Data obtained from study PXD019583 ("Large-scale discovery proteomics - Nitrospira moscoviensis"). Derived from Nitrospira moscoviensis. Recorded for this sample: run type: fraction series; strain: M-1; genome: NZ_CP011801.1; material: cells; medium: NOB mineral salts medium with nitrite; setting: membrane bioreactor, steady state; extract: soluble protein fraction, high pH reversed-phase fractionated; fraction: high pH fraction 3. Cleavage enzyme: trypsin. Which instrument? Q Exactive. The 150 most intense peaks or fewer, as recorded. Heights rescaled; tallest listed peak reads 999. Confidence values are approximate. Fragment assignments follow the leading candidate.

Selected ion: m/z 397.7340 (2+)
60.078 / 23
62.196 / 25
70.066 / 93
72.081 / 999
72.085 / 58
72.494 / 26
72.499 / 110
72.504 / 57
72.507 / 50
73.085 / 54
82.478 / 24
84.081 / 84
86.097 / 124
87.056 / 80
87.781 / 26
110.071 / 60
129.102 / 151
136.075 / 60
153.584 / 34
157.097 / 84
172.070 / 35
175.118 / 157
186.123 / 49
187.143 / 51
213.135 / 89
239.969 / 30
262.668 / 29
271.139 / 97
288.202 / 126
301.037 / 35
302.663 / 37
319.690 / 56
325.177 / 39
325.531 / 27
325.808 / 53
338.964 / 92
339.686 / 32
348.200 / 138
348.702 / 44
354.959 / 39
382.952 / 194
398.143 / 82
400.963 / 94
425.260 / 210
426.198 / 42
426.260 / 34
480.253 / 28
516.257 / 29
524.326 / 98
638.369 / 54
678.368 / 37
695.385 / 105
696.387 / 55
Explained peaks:
| m/z | ion |
|---|---|
| 72.081 | imm(V) |
| 86.097 | imm(L/I) |
| 87.056 | imm(N) |
| 110.071 | imm(H) |
| 129.102 | a(2) |
| 157.097 | b(2) |
| 172.070 | internal-GN |
| 175.118 | y(1) |
| 262.668 | y(4)++ |
| 271.139 | b(3) |
| 288.202 | y(2) |
| 319.690 | y(5)++ |
| 339.686 | y(6)-NH3++ |
| 348.200 | y(6)++ |
| 348.702 | y(6)++ M+1 |
| 425.260 | y(3) |
| 426.260 | y(3) M+1 |
| 524.326 | y(4) |
| 638.369 | y(5) |
| 678.368 | y(6)-NH3 |
| 695.385 | y(6) |
| 696.387 | y(6) M+1 |
Suggested sequence: VGNVHIR
Estimated confidence: confident
Other possibilities: nothing close
PTMs: none
Formula: C34H59N13O9
Monoisotopic mass: 793.4559 Da
Share of listed intensity explained: 62%
Cleavages seen: 6 of 6
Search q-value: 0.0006
From protein: Uncharacterized protein (NITMOv2_3123, A0A0K2GFZ0)
Residues: 126-132
Protein's organism: Nitrospira moscoviensis
Order taken from the database: none